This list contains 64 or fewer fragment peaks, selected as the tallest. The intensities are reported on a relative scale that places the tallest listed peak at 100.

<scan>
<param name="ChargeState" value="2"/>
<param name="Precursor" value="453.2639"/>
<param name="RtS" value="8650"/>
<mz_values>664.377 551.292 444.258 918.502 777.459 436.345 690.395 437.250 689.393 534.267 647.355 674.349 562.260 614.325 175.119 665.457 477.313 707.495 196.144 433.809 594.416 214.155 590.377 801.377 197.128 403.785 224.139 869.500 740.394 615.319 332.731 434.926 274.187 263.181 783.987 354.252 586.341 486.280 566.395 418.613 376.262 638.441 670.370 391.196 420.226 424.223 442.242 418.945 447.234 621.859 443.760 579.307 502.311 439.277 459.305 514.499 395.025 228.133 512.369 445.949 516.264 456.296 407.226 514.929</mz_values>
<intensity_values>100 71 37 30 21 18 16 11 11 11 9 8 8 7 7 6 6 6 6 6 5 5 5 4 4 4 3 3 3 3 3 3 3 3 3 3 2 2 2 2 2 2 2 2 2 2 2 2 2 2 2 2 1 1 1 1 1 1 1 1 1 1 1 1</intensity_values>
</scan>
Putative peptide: QLLNYVR [0.99]
Modified residues: none
Elemental formula: C41H68N12O11
Share of listed intensity explained: 59%
Bonds covered: 6 of 6
Residues the ladder does not order: none
Peaks accounted for:
  175.119 y1
  214.155 a2
  224.139 b2-H2O
  228.133 internal LN
  274.187 y2
  391.196 internal LNY
  420.226 y3-NH3
  437.250 y3
  444.258 precursor-H2O++
  534.267 y4-NH3
  551.292 y4
  614.325 b5-H2O
  615.319 b5-NH3
  647.355 y5-NH3
  664.377 y5
  777.459 y6

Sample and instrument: Derived from Physcomitrium patens. The protease here was trypsin. Spectrometer: LTQ Orbitrap Velos.